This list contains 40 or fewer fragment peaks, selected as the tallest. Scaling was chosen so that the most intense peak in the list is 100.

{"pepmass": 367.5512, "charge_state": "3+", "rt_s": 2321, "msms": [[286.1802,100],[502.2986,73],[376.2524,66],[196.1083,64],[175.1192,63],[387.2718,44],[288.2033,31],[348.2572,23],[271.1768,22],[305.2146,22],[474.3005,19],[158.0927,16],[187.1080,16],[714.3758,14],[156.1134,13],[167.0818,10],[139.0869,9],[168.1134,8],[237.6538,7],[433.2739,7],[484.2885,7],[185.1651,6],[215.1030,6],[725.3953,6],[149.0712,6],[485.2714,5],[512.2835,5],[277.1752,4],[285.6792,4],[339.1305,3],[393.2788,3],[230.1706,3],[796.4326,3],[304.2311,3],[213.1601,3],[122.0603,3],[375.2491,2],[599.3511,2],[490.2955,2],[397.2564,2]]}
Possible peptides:
#1 (tmtpro)-AGS(-h2o)PDVLR, probable
Mods: a TMTpro tag on the N-terminus and dehydration on S3; Elemental formula: C42[13C]7H82N12[15N]2O14; Mass error: +0.7 ppm; Explained intensity: 68%; Cleavages seen: 7 of 7; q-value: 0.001; Protein: Zinc finger protein 740 (ZNF740, Q8NDX6); Species: Homo sapiens; Measured neutral mass: 1099.632 Da
What each peak is: 139.0869 (int(S(-h2o)P-CO)), 149.0712 (int(S(-h2o)P-H2O)), 158.0927 (y1-NH3), 167.0818 (int(S(-h2o)P)), 175.1192 (y1), 185.1651 (int(VL-CO)), 187.1080 (int(DV-CO)), 213.1601 (int(VL)), 215.1030 (int(DV)), 271.1768 (y2-NH3), 288.2033 (y2), 305.2146 (cleaved tag), 339.1305 (int(GS(-h2o)PD)), 348.2572 (a1), 376.2524 (b1), 387.2718 (y3), 433.2739 (b2), 474.3005 (a3), 484.2885 (b3-H2O), 485.2714 (y4-NH3), 502.2986 (b3), 599.3511 (b4), 714.3758 (b5), 725.3953 (y7)

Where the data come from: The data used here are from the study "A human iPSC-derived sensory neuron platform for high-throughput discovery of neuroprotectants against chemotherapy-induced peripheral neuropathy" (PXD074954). The material is from Homo sapiens. Recorded for this sample: run type: fraction series; extract: Fe-NTA phosphopeptide enrichment; fraction: 9. Enzymatic digestion was performed using trypsin. Fragmentation: HCD; instrument: Orbitrap Ascend.